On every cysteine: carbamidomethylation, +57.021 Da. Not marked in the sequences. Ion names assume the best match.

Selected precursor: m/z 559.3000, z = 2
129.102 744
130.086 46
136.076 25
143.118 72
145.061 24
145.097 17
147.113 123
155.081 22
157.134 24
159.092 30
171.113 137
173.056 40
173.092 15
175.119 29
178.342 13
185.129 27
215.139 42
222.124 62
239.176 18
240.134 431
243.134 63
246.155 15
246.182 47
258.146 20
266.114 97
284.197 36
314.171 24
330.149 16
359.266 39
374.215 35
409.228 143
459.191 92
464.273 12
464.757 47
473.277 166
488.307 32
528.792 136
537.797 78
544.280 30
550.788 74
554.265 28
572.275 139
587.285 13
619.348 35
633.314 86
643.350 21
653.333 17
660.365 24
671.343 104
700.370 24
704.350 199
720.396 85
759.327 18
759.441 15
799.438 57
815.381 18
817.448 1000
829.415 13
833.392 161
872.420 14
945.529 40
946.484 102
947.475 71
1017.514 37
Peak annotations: y1 147.113; y2 246.182; y3 359.266; y4 488.307; y5 619.348; y6 720.396; y7 817.448; y7²⁺ 409.228; y8²⁺ 473.277; b1 173.056; b6 759.327; b7 872.420; y1-H2O 129.102; y1-NH3 130.086; y7-H2O 799.438; y8-H2O²⁺ 464.273; a1 145.061; prec-NH3²⁺ 550.788; internal PTM 330.149; internal PTME 459.191; internal PTMEL 572.275; internal PTMELV 671.343
Possible sequences:
#1 [Carbamyl]-EKPTMELVK, probability 85%
Error: +0.5 ppm; Share of listed intensity explained: 56%; Residues whose order the peaks leave open: none

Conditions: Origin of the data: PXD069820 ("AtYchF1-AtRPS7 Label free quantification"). The sample was prepared from Arabidopsis thaliana. Label-free proteomics of Arabidopsis seedlings overexpressing AtYchF1 or AtRPS7 in their respective knockdown mutant backgrounds. Lines expressing interaction-deficient mutant forms are included to assess the functional significance of the YchF1–RPS7 interaction, with Columbia wild type as a control. Recorded for this sample: material: whole seedlings; time: 11 days old. Digest: trypsin. Fragmentation: HCD; instrument: Orbitrap Fusion Lumos.